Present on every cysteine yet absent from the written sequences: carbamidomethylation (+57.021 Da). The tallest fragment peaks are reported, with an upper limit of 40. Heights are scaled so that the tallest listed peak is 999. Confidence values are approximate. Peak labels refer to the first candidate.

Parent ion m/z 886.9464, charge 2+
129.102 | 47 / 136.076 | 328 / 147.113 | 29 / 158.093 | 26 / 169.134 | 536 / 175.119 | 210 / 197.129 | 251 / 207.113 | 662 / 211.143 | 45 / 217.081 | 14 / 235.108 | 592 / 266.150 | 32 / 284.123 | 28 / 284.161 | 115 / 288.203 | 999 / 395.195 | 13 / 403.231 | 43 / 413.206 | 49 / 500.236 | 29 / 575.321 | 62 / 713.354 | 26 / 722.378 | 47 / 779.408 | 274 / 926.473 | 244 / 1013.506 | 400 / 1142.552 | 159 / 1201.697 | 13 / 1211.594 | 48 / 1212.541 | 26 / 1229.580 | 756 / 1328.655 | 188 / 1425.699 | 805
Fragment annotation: 288.203 = y2, 1425.699 = y13, 1229.580 = y11, 207.113 = a2, 235.108 = b2, 169.134 = internal PV-CO, 1013.506 = y9, 136.076 = immonium Y, 779.408 = y7, 197.129 = internal PV, 926.473 = y8, 175.119 = y1, 1328.655 = y12, 1142.552 = y10, 284.161 = internal PVS, 575.321 = y5, 413.206 = internal PVSE, 722.378 = y6, 211.143 = internal LP, 403.231 = y3, 266.150 = internal PVS-H2O, 500.236 = internal PVSES, 713.354 = y13++, 158.093 = y1-NH3, 217.081 = internal SE
Interpretation: AYLPVSESFGFTADLR
Estimated confidence: 0.99
Modified residues: none
Formula: C82H121N19O25
Monoisotopic mass: 1771.8781 Da
Error: +0.1 ppm
Matched intensity: 97%
Bonds covered: 13 of 15
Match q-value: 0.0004
From protein: Elongation factor 2 (LMXM_36_0180, E9ASD6)
Protein's organism: Leishmania mexicana
Measured neutral mass: 1771.878 Da
Stretches of unproven order: A1-Y2, T12-A13

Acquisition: Sample species: Leishmania mexicana MHOM/GT/2001/U1103. Calcium shock and shearing, sucrose gradient centrifugation, 1% octylglucoside soluble/insoluble split; SDS-PAGE lanes cut into eight gel slices, TCEP/iodoacetamide, PNGase F deglycosylation, trypsin digestion, C18 desalting; Ultimate 3000 RSLCnano coupled to Q Exactive Orbitrap. The proteins had been digested by trypsin. Acquired on Q Exactive.